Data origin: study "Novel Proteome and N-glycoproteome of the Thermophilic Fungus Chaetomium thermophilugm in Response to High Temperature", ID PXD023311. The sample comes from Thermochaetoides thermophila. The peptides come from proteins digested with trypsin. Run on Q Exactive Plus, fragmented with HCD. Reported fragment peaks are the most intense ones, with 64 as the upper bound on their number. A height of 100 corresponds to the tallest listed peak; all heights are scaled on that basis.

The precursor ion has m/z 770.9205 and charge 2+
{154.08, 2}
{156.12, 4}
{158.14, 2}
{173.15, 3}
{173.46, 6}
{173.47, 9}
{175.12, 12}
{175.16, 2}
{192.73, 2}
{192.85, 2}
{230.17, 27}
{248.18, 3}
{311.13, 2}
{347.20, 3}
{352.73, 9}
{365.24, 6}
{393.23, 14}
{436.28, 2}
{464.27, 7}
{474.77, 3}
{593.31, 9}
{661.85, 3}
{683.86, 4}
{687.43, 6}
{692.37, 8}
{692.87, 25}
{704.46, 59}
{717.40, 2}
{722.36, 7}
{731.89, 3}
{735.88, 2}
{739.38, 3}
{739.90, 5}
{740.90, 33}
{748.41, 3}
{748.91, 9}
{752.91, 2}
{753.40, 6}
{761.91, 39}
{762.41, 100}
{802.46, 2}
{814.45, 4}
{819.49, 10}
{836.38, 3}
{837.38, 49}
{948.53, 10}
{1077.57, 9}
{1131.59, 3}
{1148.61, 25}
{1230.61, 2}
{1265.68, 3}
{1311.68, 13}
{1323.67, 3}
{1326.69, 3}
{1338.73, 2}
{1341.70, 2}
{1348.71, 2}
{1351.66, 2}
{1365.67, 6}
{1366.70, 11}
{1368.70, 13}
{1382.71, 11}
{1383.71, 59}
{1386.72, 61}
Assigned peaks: y1 at 175.12 | y3 at 347.20 | y4 at 704.46 | y4++ at 352.73 | y5 at 819.49 | y6 at 948.53 | y6++ at 474.77 | y7 at 1077.57 | y8 at 1148.61 | b1 at 393.23 | b2 at 464.27 | b3 at 593.31 | b4 at 722.36 | b5 at 837.38 | b7 at 1265.68 | b8++ at 683.86 | y4-NH3 at 687.43 | y5-NH3 at 802.46 | y8-NH3 at 1131.59 | b8-H2O at 1348.71 | a1 at 365.24 | a2 at 436.28 | p-H2O++ at 761.91 | p-NH3++ at 762.41 | tag ion at 230.17
Possible peptides: {"(+229.16)-YAEEDK(+229.16)ATR": "firm"}
Formula: C61[13C]8H111N15[15N]2O22
Calculated monoisotopic mass: 1539.8299 Da
Error: -2.2 ppm
Backbone bonds with an ion: 8 of 8
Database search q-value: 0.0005
Protein: Endoplasmic reticulum chaperone BiP (CTHT_0044200, G0S916)
Position in protein: 558-566
Species: Chaetomium thermophilum
Precursor neutral mass: 1539.826 Da